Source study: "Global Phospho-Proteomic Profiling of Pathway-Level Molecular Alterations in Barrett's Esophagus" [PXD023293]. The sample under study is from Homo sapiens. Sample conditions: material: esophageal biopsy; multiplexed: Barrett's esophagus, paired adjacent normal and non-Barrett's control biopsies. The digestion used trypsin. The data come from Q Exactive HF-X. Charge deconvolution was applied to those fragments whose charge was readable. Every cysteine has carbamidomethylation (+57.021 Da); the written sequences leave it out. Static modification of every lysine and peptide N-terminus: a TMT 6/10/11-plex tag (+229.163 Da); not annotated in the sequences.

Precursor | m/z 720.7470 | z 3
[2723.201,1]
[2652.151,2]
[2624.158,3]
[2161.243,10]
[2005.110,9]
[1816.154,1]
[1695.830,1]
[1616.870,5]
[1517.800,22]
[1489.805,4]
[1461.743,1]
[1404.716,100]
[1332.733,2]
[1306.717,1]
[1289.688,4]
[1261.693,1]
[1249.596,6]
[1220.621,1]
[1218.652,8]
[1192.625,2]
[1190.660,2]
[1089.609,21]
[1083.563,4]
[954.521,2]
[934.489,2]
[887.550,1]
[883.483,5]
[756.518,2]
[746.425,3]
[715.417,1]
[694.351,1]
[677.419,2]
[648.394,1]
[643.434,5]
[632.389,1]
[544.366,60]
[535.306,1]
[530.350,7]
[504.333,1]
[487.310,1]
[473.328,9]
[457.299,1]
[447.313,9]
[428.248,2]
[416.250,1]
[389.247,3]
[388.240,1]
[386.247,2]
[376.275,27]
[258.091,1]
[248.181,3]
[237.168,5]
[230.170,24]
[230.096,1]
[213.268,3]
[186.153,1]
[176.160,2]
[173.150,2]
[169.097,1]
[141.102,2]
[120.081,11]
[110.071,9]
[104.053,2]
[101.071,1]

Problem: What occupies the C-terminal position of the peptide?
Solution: K = lysine.

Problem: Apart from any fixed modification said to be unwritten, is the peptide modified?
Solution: No, none.

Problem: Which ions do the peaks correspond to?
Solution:
  376.28 y1+ +K
  447.31 y2+ +A
  544.37 y3+ +P
  643.43 y4+ +V
  756.52 y5+ +L
  416.25 b1+ +W
  887.55 b3+ +KN
  1089.61 b5+ +SD
  1218.65 b6+ +E
  1289.69 b7+ +A
  1404.72 b8+ +D
  1517.80 b9+ +L
  1616.87 b10+ +V
  694.35 b8-NH3++
  1190.66 a6+
  1261.69 a7+
  1489.81 a9+
  141.10 PA-CO internal
  169.10 PA internal
  230.17 whole tag

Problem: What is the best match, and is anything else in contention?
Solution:
* WKNSDEADLVPAK: near certain, 99%

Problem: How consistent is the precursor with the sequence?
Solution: Calc. m/z 720.7471, error -0.2 ppm.